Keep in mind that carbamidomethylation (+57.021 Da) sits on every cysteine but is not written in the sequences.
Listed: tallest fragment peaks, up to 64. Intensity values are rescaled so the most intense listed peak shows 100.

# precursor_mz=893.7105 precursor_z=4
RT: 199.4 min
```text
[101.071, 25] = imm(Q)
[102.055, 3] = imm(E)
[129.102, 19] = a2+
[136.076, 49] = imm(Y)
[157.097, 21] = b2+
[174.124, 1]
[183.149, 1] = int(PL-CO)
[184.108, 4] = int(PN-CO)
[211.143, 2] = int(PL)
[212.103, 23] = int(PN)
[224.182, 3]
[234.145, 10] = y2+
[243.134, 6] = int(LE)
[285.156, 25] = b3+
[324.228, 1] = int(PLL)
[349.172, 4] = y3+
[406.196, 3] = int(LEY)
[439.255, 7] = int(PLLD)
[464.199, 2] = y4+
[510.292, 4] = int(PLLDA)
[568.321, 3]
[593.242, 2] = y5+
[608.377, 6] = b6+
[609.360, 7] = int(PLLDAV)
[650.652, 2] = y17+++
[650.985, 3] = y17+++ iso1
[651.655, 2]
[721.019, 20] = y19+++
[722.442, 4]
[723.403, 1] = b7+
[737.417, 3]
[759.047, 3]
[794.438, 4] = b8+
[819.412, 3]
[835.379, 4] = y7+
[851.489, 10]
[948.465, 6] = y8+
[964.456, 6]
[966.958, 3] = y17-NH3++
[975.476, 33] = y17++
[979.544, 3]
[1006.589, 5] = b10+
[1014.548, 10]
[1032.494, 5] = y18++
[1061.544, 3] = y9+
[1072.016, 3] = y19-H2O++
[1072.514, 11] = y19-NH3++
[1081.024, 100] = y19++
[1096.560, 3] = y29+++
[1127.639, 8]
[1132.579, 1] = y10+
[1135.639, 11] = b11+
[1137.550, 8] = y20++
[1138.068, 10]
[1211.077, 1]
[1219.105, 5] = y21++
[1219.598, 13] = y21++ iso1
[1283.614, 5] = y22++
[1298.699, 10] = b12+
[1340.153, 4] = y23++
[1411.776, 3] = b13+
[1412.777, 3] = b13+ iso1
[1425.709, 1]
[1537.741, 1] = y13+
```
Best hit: GVQPLLDAVLEYLPNPSEVQNYAILNKEDDSK
How sure: confident
Mods: none
Precursor error: +1.0 ppm
Explained intensity: 87%
Bond coverage: 21 of 31
Protein match: Elongation factor G, mitochondrial (GFM1, Q96RP9)
Species: Homo sapiens
Precursor neutral mass: 3570.813 Da
Stretches of unproven order: G1-V2, P4-L6, P16-V19, Q20-Y22, N26-K27, S31-K32

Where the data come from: This sample is of Homo sapiens origin. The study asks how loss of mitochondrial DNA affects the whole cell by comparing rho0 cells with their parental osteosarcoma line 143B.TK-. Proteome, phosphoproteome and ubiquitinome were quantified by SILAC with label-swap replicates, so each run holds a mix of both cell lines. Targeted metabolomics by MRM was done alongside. Recorded for this sample: material: cells; strain: 143B.TK- and its rho0 derivative (mixed); method: SILAC labelling, Q Exactive; silac mix: rho0 cells versus parental 143B.TK- cells. The protease used was trypsin. Spectra were acquired by HCD fragmentation.